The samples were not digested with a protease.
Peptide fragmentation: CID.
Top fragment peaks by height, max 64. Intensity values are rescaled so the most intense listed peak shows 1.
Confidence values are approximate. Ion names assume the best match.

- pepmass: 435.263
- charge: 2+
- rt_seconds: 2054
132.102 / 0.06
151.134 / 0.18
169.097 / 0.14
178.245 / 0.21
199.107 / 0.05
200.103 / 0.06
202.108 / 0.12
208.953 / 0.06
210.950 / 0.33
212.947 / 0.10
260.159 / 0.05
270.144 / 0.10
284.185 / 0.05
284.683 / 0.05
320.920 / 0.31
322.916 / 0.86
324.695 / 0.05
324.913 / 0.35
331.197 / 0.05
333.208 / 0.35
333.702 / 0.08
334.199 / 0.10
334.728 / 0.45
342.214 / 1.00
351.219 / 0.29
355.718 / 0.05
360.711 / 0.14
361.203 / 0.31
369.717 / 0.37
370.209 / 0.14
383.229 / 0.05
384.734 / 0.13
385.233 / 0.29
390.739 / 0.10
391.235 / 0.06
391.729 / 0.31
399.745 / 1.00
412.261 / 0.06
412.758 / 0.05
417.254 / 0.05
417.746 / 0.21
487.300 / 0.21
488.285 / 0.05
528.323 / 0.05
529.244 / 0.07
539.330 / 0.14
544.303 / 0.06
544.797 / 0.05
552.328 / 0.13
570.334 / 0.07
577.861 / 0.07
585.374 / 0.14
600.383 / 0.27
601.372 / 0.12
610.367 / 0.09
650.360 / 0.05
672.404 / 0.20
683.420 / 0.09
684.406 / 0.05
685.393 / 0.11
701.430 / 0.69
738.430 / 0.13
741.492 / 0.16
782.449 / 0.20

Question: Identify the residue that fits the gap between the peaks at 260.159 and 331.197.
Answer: The distance between the peaks is 71.038, which fits the residue mass of alanine (A), 71.037.

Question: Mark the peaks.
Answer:
y1+ +L	132.102
y2+ +Q	260.159
y3+ +A	331.197
y4+ +R	487.300
y5+ +L	600.383
y6+ +T	701.430
y6++	351.219
y7++ +P	399.745
b2+ +AP	169.097
b3+ +T	270.144
b4+ +L	383.229
b5+ +R	539.330
b6+ +A	610.367
b7+ +Q	738.430
b7++	369.717
y6-H2O+	683.420
y6-NH3+	684.406
y6-H2O++	342.214
y7-H2O++	390.739
y7-NH3++	391.235
b7-H2O++	360.711
b7-NH3++	361.203
PT internal	199.107
AQ internal	200.103

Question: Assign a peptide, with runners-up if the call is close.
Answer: {"APTLRAQL": "99%"}

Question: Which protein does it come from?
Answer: Carbohydrate deacetylase (YDJC, A8MPS7), residues 279 to 286.

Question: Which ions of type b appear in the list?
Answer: b2, b3, b4, b5, b6 and b7.

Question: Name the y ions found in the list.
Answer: y1, y2, y3, y4, y5, y6 and y7.

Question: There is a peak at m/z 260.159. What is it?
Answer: m/z 260.159 is due to y2+, that is, the last 2 residues (QL), charge 1+.